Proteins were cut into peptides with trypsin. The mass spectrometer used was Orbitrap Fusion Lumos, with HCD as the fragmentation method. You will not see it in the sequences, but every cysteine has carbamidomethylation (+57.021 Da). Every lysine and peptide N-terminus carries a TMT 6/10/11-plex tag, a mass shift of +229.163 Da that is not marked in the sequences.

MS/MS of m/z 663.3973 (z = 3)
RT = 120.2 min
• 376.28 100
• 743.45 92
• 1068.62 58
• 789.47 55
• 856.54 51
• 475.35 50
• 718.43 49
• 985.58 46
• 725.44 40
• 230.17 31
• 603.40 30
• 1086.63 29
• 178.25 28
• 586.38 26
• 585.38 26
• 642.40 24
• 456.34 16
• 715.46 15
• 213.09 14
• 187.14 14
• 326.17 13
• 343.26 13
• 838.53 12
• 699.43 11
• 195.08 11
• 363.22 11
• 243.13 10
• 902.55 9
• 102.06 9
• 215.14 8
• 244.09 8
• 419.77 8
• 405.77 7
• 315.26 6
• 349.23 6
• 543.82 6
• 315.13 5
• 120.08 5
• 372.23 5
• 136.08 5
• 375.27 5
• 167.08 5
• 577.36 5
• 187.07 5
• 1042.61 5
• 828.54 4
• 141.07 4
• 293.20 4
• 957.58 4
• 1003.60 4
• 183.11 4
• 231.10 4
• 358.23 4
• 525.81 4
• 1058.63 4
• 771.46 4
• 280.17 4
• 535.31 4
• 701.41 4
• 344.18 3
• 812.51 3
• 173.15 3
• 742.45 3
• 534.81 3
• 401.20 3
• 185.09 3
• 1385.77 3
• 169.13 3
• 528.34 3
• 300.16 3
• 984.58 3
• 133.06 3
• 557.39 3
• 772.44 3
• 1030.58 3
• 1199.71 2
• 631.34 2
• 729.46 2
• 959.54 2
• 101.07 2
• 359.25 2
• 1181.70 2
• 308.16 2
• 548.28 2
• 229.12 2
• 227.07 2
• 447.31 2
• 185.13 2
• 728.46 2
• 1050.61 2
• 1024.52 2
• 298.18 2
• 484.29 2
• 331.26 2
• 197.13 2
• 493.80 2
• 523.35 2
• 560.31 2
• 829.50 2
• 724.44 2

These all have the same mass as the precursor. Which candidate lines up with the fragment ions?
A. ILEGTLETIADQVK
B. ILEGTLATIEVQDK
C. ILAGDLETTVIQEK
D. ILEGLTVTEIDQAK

(A)
Matched fragment ions of the b and y series: 17 for A, 8 for B, 6 for C and 7 for D.

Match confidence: almost certain
What each peak is:
mz,ion
376.28,y1+
475.35,y2+
603.40,y3+
718.43,y4+
789.47,y5+
902.55,y6+
1003.60,y7+
343.26,b1+
456.34,b2+
585.38,b3+
642.40,b4+
743.45,b5+
856.54,b6+
985.58,b7+
1086.63,b8+
1199.71,b9+
1385.77,b11+
359.25,y1-NH3+
586.38,y3-NH3+
701.41,y4-NH3+
771.46,y5-H2O+
772.44,y5-NH3+
493.80,y7-NH3++
725.44,b5-H2O+
838.53,b6-H2O+
1068.62,b8-H2O+
1181.70,b9-H2O+
315.26,a1+
557.39,a3+
715.46,a5+
828.54,a6+
957.58,a7+
1058.63,a8+
185.13,int. IA
187.07,int. EG
187.14,int. TL-CO
197.13,int. TL-H2O
213.09,int. ET-H2O
215.14,int. TL
231.10,int. ET
243.13,int. LE
244.09,int. DQ
300.16,int. LEG
315.13,int. ADQ
326.17,int. TLE-H2O
344.18,int. TLE
401.20,int. LEGT
101.07,Imm-Q
102.06,Imm-E
230.17,whole tag